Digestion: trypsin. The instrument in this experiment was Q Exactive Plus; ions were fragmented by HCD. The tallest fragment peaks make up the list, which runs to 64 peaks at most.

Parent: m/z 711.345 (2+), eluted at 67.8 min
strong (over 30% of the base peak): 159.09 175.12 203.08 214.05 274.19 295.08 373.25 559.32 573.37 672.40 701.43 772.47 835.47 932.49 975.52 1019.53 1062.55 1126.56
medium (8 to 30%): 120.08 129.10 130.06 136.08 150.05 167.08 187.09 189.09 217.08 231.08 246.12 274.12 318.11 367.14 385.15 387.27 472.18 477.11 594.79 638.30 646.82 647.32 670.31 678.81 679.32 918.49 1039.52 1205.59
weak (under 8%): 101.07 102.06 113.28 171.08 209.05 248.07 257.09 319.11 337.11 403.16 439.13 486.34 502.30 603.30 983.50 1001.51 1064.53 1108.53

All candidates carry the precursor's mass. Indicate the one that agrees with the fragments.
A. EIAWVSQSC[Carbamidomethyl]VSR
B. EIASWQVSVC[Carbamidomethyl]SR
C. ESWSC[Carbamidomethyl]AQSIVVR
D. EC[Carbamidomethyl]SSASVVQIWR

C, that is, ESWSC[Carbamidomethyl]AQSIVVR. Looking at matched b and y ions, we get 3 for A, 3 for B, 13 for C and 2 for D.

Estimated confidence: near certain
Peak labels: 159.09 (imm. W); 1019.53 (y9); 932.49 (y8); 175.12 (y1); 772.47 (y7); 701.43 (y6); 573.37 (y5); 373.25 (y3); 274.19 (y2); 385.15 (b3-18); 646.82 (y11^2+); 274.12 (int. SW); 246.12 (int. SW-28); 472.18 (b4-18); 217.08 (b2); 638.30 (y11-17^2+); 189.09 (a2); 594.79 (y10-17^2+); 486.34 (y4); 102.06 (a1); 1001.51 (y9-18); 248.07 (int. SC[Carbamidomethyl]); 403.16 (b3); 101.07 (imm. Q); 603.30 (y10^2+); 319.11 (int. SC[Carbamidomethyl]A)